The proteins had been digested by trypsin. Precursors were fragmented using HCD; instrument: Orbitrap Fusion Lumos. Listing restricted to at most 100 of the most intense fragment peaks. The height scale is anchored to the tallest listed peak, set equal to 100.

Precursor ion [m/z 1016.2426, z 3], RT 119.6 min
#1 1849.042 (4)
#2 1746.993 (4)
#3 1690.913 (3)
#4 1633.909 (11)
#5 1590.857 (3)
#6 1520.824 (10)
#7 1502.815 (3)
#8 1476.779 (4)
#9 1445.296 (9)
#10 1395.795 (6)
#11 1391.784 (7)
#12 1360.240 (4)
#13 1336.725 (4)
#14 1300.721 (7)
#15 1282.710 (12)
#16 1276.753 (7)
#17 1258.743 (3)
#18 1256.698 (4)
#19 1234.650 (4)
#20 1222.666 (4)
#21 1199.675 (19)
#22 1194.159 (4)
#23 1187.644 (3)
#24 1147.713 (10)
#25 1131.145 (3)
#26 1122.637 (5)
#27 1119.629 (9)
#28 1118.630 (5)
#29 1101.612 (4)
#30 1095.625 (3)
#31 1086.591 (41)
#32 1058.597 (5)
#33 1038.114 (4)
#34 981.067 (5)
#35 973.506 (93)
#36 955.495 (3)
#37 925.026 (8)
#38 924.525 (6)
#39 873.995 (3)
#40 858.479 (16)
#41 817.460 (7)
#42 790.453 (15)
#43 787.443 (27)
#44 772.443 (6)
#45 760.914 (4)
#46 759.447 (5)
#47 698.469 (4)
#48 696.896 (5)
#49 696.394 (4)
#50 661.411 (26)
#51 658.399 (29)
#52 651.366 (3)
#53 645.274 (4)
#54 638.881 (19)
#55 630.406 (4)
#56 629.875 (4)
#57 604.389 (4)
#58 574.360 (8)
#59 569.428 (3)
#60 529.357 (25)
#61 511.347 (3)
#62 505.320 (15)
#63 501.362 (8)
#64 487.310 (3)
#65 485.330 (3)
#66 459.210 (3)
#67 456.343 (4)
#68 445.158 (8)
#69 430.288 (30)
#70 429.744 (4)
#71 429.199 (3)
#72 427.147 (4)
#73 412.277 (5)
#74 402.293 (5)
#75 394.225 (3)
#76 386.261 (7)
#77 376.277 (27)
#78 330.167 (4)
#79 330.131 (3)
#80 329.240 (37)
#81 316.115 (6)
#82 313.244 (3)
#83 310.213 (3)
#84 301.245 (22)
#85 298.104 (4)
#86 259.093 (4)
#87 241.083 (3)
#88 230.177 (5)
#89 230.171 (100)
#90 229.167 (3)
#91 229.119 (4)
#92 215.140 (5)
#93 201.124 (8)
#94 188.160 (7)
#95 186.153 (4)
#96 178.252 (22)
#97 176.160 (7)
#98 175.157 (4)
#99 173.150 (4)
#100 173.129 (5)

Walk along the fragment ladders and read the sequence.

Taking the precursor at m/z 1016.2426 with its charge of 3+, we get a neutral mass of 3045.706 Da.

In the y series, reading runs from the C-terminus and begins at water plus a proton (19.018):
y1 376.277: +357.259 = K(+229.16)
y2 505.320: +129.043 = E
y3 604.389: +99.069 = V
y4 661.411: +57.022 = G
y5 790.453: +129.042 = E
y6 1147.713: +357.260 = K(+229.16)
y7 1276.753: +129.040 = E
y8 1391.784: +115.031 = D
y9 1520.824: +129.040 = E
y10 1633.909: +113.085 = L/I
y11 1746.993: +113.084 = L/I
From the last y ion to the whole peptide (MH+): 1299.72 = an unresolved gap

b ladder as read from the N-terminus, with a proton (1.007) as the base:
b1 329.240: +328.233 = V with the terminal +229.16
b2 430.288: +101.048 = T
b3 529.357: +99.069 = V
b4 658.399: +129.042 = E
b5 787.443: +129.044 = E
b6 858.479: +71.036 = A
b7 973.506: +115.027 = D
b8 1086.591: +113.085 = L/I
b9 1199.675: +113.084 = L/I
b10 1300.721: +101.046 = T

So the match is (+229.16)-VTVEEADLITILEDEK(+229.16)EGVEK(+229.16), and its mass works out to 3045.694 Da. These steps cannot tell L from I.

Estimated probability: 99%
Ions assigned: 376.28 is y1; 505.32 is y2; 604.39 is y3; 661.41 is y4; 790.45 is y5; 1147.71 is y6; 574.36 is y6++; 1276.75 is y7; 638.88 is y7++; 1391.78 is y8; 696.39 is y8++; 1520.82 is y9; 760.91 is y9++; 1633.91 is y10; 817.46 is y10++; 1746.99 is y11; 874.00 is y11++; 924.53 is y12++; 981.07 is y13++; 329.24 is b1; 430.29 is b2; 529.36 is b3; 658.40 is b4; 787.44 is b5; 858.48 is b6; 973.51 is b7; 1086.59 is b8; 1199.68 is b9; 1300.72 is b10; 487.31 is y2-H2O; 772.44 is y5-H2O; 1258.74 is y7-H2O; 629.88 is y7-H2O++; 1502.82 is y9-H2O; 412.28 is b2-H2O; 511.35 is b3-H2O; 955.50 is b7-H2O; 1282.71 is b10-H2O; 1395.80 is b11-H2O; 301.25 is a1; 402.29 is a2; 501.36 is a3; 630.41 is a4; 759.45 is a5; 1058.60 is a8; 173.13 is int TV-CO; 201.12 is int TV; 215.14 is int IT; 229.12 is int VE; 241.08 is int EE-H2O; 259.09 is int EE; 298.10 is int EAD-H2O; 316.12 is int EAD; 330.13 is int EEA; 330.17 is int TVE; 429.20 is int VEEA; 445.16 is int EEAD; 459.21 is int TVEE; 230.17 is intact tag; 696.90 is y8++ isotope; 925.03 is y12++ isotope